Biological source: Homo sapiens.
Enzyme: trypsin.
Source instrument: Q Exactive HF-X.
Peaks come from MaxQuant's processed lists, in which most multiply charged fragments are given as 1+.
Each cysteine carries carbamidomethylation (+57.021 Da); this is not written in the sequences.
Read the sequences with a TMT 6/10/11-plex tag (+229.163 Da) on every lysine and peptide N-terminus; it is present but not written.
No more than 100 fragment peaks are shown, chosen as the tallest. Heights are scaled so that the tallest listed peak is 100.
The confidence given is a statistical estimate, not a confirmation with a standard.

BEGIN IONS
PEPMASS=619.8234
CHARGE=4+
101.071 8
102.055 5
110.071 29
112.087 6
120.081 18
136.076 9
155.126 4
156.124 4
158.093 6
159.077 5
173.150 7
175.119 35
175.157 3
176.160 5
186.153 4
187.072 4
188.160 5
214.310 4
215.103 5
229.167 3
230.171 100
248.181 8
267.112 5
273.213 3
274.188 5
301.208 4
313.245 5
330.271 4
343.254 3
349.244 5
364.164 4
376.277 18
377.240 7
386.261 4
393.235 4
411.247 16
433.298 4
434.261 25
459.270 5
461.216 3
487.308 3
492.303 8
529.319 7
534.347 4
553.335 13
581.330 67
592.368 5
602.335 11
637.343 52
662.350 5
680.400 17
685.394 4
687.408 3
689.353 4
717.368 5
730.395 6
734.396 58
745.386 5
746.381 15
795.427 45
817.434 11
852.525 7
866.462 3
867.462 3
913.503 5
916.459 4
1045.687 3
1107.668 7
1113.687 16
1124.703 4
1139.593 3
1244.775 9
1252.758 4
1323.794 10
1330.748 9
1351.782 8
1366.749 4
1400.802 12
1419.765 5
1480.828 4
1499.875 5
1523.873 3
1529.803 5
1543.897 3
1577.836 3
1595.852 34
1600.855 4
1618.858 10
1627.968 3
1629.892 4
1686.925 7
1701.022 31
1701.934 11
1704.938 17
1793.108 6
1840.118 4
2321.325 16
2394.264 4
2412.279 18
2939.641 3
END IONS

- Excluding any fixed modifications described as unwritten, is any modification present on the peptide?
  Yes, report oxidation on M11.

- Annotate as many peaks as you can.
  230.171: intact tag, 581.330: b3, 734.396: y6, 637.343: y5, 795.427: b5, 175.119: y1, 1595.852: b10, 110.071: imm(H), 434.261: b2, 120.081: imm(F), 680.400: b4, 411.247: y3, 553.335: a3, 817.434: y7-CH4SO, 602.335: internal KED, 1323.794: a8, 101.071: imm(Q), 1351.782: b8, 377.240: b1, 112.087: imm(R-NH3), 158.093: y1-NH3, 730.395: internal QKED, 102.055: imm(E), 349.244: a1, 274.188: y2, 215.103: internal VD, 159.077: internal DA-CO, 717.368: y6-NH3, 267.112: internal EH, 393.235: y3-H2O, 364.164: internal PEH, 187.072: internal DA, 1480.828: b9, 461.216: internal PPEH, 867.462: b6 isotope, 487.308: internal KE, 866.462: b6, 1577.836: b10-H2O

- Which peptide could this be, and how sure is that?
  1) FGFVDAQKEDM[+15.9949]PPEHVR (firm)

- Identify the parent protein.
  Pre-mRNA-processing-splicing factor 8 (PRPF8, Q6P2Q9), residues 51 to 67.

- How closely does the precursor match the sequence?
  theoretical_mz=619.8228; error=+0.9 ppm.